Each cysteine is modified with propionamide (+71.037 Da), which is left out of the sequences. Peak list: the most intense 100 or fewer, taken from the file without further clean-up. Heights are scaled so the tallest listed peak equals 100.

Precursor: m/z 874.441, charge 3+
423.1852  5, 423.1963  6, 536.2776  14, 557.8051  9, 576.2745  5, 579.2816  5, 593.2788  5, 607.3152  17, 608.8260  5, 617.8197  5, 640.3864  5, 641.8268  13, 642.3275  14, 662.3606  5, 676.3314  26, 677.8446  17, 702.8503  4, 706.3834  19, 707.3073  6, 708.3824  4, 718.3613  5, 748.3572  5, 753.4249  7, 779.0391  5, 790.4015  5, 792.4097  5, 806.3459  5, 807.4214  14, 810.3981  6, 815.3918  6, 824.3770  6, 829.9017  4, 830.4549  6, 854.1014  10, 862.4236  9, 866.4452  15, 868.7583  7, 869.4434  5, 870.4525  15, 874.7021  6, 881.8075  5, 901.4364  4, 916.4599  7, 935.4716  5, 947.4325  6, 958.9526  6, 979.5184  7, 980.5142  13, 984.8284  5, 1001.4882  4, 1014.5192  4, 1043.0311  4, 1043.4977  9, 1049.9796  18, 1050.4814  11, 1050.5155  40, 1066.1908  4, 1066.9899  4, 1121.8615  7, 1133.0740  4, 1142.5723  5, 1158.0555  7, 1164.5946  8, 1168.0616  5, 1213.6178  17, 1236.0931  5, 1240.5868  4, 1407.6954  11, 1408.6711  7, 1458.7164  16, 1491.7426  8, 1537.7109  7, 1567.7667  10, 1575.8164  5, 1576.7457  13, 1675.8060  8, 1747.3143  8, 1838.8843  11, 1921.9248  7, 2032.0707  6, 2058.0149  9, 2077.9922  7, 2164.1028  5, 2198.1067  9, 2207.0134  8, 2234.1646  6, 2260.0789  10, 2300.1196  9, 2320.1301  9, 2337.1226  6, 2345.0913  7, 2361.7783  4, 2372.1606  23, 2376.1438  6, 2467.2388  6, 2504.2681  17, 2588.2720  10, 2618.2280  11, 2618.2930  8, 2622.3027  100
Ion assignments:
m/z 423.1963: y3 +EM(+15.99)K
m/z 536.2776: y4 +L
m/z 706.3834: y6 +GL
m/z 807.4214: y7 +T
m/z 935.4716: y8 +Q
m/z 1050.5155: y9 +D
m/z 617.8197: y11^2 +AL
m/z 1408.6711: y12 +C
m/z 866.4452: b9
m/z 979.5184: b10 +I
m/z 1142.5723: b11 +Y
m/z 1213.6178: b12 +A
m/z 607.3152: b12^2
m/z 1458.7164: b14 +CA
m/z 1043.4977: b20^2
m/z 1164.5946: b22^2 +LE
m/z 790.4015: y7-NH3
m/z 608.8260: y11-H2O^2
m/z 869.4434: y15-H2O^2
m/z 2260.0789: y20-NH3
m/z 868.7583: precursor-NH3^3
Best candidate: AATTGHVIDIYACALDQTGLLEM(+15.99)K
Match probability: 0.99
PTMs: oxidation on M23 | Molecular formula: C113H185N29O38S2 | Bond coverage: 13 of 23 | Taxon: Homo sapiens | Residues whose order the peaks leave open: A1-D9, G19-L20, M23-K24

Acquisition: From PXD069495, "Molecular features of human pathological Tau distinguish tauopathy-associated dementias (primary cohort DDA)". Sampled organism(s): Homo sapiens. The sample: material: cerebral cortex; clinical group: chronic traumatic encephalopathy; extract: sarkosyl-insoluble fraction. The enzyme used for digestion was trypsin. Instrument used: timsTOF Pro.